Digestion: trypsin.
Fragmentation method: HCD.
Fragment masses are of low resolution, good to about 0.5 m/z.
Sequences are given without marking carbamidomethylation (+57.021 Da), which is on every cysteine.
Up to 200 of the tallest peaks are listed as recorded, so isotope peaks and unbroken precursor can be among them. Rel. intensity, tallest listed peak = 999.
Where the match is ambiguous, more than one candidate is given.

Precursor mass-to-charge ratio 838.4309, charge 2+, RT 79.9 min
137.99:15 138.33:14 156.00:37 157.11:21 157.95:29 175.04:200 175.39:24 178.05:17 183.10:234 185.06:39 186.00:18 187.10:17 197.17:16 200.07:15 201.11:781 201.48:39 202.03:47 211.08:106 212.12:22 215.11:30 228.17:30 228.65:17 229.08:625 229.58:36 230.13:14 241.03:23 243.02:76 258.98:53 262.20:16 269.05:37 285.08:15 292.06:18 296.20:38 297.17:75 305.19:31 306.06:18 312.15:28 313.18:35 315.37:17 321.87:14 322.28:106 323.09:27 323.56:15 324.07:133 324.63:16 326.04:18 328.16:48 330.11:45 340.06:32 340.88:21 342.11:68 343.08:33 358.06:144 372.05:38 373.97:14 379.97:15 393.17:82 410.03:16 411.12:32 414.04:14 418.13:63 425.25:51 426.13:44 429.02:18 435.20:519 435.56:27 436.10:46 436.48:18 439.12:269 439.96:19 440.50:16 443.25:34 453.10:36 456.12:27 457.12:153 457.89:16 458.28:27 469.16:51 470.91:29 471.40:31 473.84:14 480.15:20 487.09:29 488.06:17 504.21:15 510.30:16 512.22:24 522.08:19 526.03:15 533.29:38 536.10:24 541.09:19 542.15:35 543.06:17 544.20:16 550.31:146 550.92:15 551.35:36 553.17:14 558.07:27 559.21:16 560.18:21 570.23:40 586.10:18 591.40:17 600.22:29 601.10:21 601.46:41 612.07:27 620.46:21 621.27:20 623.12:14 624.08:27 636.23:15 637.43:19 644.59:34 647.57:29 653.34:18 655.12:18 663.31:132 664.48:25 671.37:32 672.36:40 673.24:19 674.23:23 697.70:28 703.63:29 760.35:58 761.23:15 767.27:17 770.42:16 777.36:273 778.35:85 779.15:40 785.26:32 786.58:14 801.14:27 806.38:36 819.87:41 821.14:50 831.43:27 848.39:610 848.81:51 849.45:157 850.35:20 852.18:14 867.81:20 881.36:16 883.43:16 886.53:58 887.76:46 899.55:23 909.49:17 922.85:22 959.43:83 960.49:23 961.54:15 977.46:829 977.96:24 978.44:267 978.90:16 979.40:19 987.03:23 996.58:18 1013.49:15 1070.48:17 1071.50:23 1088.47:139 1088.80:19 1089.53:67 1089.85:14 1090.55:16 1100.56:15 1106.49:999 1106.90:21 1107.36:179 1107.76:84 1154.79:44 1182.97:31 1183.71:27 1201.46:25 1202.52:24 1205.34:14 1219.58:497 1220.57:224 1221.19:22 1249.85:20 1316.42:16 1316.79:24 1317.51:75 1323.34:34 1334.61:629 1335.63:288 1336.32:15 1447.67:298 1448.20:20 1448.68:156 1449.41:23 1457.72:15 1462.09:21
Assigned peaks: y1 +R (175.04) | y2 +F (322.28) | y3 +L (435.20) | y4 +D (550.31) | y5 +L (663.31) | y6 +N (777.36) | y7 +A (848.39) | y8 +E (977.46) | y9 +E (1106.49) | y10 +L (1219.58) | y11 +D (1334.61) | y12 +L (1447.67) | b2 +EV (229.08) | b3 +L (342.11) | b4 +D (457.12) | b5 +L (570.23) | y6-NH3 (760.35) | y8-H2O (959.43) | y9-H2O (1088.47) | b2-H2O (211.08) | b3-H2O (324.07) | b4-H2O (439.12) | a2 (201.11) | a6 (671.37) | b4-H2O iso1 (439.96) | y5 iso1 (664.48) | y6-NH3 iso1 (761.23) | y6 iso1 (778.35) | y10 iso1 (1220.57) | y11 iso1 (1335.63)
Proposed sequence: EVLDLEEANLDLFR
Chance of being right: 99%
Next best: none close
Modified residues: none; Formula: C74H118N18O26; Explained intensity: 60%